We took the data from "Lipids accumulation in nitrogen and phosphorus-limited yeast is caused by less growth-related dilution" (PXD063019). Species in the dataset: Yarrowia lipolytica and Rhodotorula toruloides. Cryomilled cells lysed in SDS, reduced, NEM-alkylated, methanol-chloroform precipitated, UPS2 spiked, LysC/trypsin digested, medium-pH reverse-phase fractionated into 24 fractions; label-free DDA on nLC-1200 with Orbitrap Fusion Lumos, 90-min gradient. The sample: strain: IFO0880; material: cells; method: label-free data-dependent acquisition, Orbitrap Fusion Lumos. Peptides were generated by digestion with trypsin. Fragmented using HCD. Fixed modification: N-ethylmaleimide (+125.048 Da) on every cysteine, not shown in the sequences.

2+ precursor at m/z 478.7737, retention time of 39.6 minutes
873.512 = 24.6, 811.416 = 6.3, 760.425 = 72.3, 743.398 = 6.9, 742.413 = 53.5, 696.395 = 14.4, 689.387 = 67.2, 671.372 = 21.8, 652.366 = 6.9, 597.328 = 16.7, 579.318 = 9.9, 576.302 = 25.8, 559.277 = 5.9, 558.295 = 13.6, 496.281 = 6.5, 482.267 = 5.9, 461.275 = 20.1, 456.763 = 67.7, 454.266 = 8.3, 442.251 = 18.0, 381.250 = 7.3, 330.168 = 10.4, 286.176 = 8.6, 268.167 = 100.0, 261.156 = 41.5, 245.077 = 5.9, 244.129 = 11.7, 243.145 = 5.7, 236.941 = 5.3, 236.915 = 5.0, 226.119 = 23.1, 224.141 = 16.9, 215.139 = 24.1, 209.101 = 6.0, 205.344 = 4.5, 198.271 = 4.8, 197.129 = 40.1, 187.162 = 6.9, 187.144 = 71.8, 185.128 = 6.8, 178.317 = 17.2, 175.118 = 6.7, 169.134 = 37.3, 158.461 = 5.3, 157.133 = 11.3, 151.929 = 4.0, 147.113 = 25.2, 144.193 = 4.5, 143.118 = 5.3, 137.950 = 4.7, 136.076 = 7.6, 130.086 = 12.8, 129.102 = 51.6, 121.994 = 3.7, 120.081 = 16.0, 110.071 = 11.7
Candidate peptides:
1) T[Dehydrated]LALDTVNK (confidence 0.90)
Modified residues: dehydration on T1
Calculated mass: 955.5338 Da
Error: -1.0 ppm
Intensity explained: 65%
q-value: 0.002
Precursor neutral mass: 955.533 Da
Order not shown by the fragments: none
What each peak is:
129.102  y1-H2O
130.086  y1-NH3
147.113  y1
157.133  internal LA-CO
169.134  a2
185.128  internal LA
197.129  b2
243.145  y2-H2O
244.129  y2-NH3
261.156  y2
268.167  b3
330.168  internal LDT
381.250  b4
461.275  y4
496.281  b5
558.295  y5-H2O
559.277  y5-NH3
576.302  y5
579.318  b6-H2O
597.328  b6
671.372  y6-H2O
689.387  y6
696.395  b7
742.413  y7-H2O
743.398  y7-NH3
760.425  y7
873.512  y8